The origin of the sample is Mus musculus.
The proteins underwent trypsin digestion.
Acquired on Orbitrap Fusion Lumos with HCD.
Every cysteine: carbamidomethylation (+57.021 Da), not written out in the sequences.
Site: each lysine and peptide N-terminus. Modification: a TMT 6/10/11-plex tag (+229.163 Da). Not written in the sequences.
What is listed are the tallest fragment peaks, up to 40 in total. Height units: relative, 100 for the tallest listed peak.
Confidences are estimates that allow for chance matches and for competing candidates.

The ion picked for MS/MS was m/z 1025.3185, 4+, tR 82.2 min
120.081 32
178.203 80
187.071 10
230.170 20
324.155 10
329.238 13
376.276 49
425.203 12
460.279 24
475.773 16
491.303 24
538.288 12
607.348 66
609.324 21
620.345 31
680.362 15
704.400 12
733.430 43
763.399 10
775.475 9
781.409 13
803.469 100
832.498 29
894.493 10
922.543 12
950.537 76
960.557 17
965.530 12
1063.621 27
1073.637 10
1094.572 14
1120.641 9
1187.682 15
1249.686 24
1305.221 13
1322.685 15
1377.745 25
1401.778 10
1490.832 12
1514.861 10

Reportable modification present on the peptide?
No, nothing to report.

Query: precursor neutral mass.
By the relation M = (m/z − 1.00728) × 4, M is 4097.245 Da.

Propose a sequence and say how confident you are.
VMFPVFLGEQIPPETLAATLAELDVNLQVLEDK - firm, 99%

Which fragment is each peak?
376.276 y(1), 491.303 y(2), 620.345 y(3), 733.430 y(4), 832.498 y(5), 960.557 y(6), 1073.637 y(7), 1187.682 y(8), 1401.778 y(10), 1514.861 y(11), 329.238 b(1), 460.279 b(2), 607.348 b(3), 704.400 b(4), 803.469 b(5), 950.537 b(6), 1063.621 b(7), 1120.641 b(8), 1249.686 b(9), 1377.745 b(10), 1490.832 b(11), 775.475 a(5), 922.543 a(6), 187.071 int GE, 324.155 int PPE, 425.203 int PPET, 538.288 int PPETL, 609.324 int PPETLA, 120.081 immonium F, 230.170 intact tag

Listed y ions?
y1, y2, y3, y4, y5, y6, y7, y8, y10 and y11.